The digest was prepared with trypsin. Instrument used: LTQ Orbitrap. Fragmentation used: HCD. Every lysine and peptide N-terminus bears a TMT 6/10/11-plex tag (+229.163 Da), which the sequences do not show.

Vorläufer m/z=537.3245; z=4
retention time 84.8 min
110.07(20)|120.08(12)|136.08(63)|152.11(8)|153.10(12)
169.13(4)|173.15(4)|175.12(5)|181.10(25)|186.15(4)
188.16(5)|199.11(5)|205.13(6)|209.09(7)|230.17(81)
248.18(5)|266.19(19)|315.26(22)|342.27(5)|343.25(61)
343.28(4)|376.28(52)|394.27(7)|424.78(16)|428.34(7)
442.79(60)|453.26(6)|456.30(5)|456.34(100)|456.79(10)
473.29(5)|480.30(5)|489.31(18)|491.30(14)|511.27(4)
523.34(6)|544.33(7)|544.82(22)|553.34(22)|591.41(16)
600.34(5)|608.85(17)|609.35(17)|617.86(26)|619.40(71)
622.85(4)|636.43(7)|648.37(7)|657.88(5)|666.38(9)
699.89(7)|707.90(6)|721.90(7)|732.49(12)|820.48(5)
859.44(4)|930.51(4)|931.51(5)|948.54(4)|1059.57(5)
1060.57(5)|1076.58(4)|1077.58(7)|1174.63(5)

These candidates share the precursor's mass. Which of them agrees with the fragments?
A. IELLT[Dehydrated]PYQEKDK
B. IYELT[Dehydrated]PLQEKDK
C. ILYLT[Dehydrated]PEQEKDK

Candidate C, ILYLT[Dehydrated]PEQEKDK.

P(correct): 0.90
Peaks accounted for: 136.08 -> imm Y, 153.10 -> int. T[Dehydrated]P-CO, 181.10 -> int. T[Dehydrated]P, 230.17 -> tag ion, 315.26 -> a1, 343.25 -> b1, 376.28 -> y1, 424.78 -> y3²⁺, 428.34 -> a2, 456.34 -> b2, 473.29 -> y2-H2O, 480.30 -> y4-H2O²⁺, 489.31 -> y4²⁺, 491.30 -> y2, 544.33 -> y5-H2O²⁺, 544.82 -> y5-NH3²⁺, 553.34 -> y5²⁺, 591.41 -> a3, 608.85 -> y6-H2O²⁺, 609.35 -> y6-H2O²⁺+i, 617.86 -> y6²⁺, 619.40 -> b3, 666.38 -> y7²⁺, 707.90 -> y8²⁺, 732.49 -> b4